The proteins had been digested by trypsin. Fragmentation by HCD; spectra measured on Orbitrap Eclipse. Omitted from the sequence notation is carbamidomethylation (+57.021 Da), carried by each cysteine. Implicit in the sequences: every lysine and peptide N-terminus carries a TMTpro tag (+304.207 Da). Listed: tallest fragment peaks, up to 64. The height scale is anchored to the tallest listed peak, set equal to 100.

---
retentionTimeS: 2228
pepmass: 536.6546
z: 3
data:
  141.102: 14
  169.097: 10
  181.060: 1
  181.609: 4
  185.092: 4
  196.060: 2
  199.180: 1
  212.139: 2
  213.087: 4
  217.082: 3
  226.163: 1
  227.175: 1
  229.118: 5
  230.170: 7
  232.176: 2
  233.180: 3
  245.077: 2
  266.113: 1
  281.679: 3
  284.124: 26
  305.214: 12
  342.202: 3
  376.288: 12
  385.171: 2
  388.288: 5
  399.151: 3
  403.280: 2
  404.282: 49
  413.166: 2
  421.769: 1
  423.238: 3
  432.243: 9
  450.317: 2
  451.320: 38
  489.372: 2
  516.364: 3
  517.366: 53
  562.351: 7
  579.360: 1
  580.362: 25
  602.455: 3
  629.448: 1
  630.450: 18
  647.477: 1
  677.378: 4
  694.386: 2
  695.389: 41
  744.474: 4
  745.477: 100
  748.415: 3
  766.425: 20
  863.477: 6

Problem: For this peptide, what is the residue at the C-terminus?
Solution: Lysine (K)

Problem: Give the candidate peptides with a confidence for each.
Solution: VLLDPADEK 0.99

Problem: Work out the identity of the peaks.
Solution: 141.10 [int PA-CO]; 169.10 [int PA]; 185.09 [int DP-CO]; 199.18 [int LL-CO]; 213.09 [int DP]; 217.08 [int DE-CO]; 226.16 [y1++]; 227.18 [int LL]; 229.12 [int LD]; 245.08 [int DE]; 281.68 [y2-H2O++]; 284.12 [int DPA]; 305.21 [intact tag]; 342.20 [int LLD]; 376.29 [a1]; 399.15 [int DPAD]; 404.28 [b1]; 413.17 [int PADE]; 423.24 [y5-H2O++]; 432.24 [y5++]; 451.32 [y1]; 489.37 [a2]; 517.37 [b2]; 562.35 [y2-H2O]; 580.36 [y2]; 602.46 [a3]; 630.45 [b3]; 677.38 [y3-H2O]; 695.39 [y3]; 745.48 [b4]; 748.42 [y4-H2O]; 766.43 [y4]; 863.48 [y5]

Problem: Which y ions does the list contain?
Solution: y1, y2, y3, y4 and y5.

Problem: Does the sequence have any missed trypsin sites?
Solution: No, none.

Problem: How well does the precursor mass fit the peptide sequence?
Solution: Error in ppm: -0.5 (calculated m/z 536.6548).

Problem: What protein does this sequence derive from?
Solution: RNA polymerase II-associated factor 1 homolog (PAF1, Q8N7H5), residues 98 to 106.